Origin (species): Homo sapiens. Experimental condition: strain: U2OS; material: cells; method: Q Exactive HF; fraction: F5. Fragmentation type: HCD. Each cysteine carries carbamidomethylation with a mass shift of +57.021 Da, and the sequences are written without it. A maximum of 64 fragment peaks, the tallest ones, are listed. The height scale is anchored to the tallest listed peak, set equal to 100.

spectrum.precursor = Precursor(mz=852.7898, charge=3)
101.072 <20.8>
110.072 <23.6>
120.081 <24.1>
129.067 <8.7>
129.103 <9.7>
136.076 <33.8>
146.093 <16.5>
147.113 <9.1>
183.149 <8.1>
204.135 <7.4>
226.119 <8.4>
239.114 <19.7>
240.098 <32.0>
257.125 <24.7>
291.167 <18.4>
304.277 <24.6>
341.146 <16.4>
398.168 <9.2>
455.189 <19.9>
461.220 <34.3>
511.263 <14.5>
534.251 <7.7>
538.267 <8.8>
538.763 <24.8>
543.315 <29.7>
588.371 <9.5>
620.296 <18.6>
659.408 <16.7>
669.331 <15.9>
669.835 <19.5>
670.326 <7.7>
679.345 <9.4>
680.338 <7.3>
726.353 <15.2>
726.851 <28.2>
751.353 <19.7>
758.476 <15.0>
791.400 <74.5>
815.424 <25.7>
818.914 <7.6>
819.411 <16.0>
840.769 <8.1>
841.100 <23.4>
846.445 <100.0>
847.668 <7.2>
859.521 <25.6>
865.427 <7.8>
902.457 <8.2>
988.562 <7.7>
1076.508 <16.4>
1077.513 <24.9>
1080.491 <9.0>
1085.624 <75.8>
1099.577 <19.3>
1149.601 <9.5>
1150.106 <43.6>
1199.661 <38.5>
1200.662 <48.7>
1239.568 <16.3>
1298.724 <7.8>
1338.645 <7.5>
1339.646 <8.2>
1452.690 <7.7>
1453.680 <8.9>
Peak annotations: 110.072: imm. H; 129.103: y1-H2O; 136.076: imm. Y; 147.113: y1; 204.135: y2; 291.167: y3; 341.146: internal NPE; 543.315: y11 2+; 588.371: y6; 659.408: y7; 758.476: y8; 859.521: y9; 988.562: y10; 1085.624: y11; 1199.661: y12; 1200.662: y12 M+1; 1298.724: y13
Rank 1: TVSGKHQ(deam)DLKYVNPETVAALLSGK
Probability: 55%
Lower-ranked matches: TVSGKHQDLKYVNPETVAALLSGK selected as M+1 (confidence 30%); TVSGKHQDLKYVN(deam)PETVAALLSGK (confidence 5%)
Protein: M-phase inducer phosphatase 3 (CDC25C, P30307)